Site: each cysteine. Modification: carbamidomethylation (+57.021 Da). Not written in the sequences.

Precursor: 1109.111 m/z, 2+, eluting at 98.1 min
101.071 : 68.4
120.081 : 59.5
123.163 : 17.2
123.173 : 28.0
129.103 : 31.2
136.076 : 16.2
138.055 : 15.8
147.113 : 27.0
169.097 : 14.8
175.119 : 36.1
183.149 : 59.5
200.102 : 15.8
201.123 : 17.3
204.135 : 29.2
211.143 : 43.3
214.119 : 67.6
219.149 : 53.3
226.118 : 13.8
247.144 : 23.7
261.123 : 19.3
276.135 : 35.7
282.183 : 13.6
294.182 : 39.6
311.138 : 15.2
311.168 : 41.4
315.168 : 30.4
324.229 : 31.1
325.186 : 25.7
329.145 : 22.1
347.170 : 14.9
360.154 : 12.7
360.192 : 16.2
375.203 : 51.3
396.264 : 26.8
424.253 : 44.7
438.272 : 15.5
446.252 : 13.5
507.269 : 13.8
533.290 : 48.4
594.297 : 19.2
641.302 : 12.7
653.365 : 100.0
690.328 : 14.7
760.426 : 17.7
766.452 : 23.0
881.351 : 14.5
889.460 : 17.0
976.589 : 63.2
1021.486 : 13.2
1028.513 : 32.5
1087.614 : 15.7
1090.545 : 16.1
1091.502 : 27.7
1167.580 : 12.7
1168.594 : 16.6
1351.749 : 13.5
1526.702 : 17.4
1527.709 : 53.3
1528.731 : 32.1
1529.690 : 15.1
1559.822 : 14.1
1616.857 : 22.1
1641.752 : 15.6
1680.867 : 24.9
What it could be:
1. VNPILGPQM(ox)FQPILPYVFK | 99%
Mods: oxidation on M9 | Formula: C108H165N23O25S | Calculated mass: 2216.2068 Da | Backbone bonds with an ion: 9 of 18 | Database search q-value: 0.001 | Protein match: Importin-11 (IPO11, Q9UI26) | Position in protein: 758-776 | Species: Homo sapiens | Precursor neutral mass: 2216.207 Da | Order not fixed by the main ion series: V1-N2, G6-Q11, P12-I13, P15-V17
Peak labels: y1 = 147.113 | y2 = 294.182 | y5 = 653.365 | y6 = 766.452 | y8 = 976.589 | y14 = 1680.867 | b2 = 214.119 | b3 = 311.168 | b4 = 424.253 | y1-H2O = 129.103 | y9-NH3 = 1087.614 | int. PIL = 324.229 | int. NPI = 325.186 | int. PYV = 360.192 | int. NPIL = 438.272 | immonium Q = 101.071 | immonium F = 120.081 | immonium Y = 136.076

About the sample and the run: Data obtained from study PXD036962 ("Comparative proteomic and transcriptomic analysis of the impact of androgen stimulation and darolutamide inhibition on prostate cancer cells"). The specimen is from Homo sapiens. The sample: strain: VCaP; material: prostate cancer cell line. Protease for the digest: trypsin. Instrument and fragmentation method: Q Exactive Plus, HCD.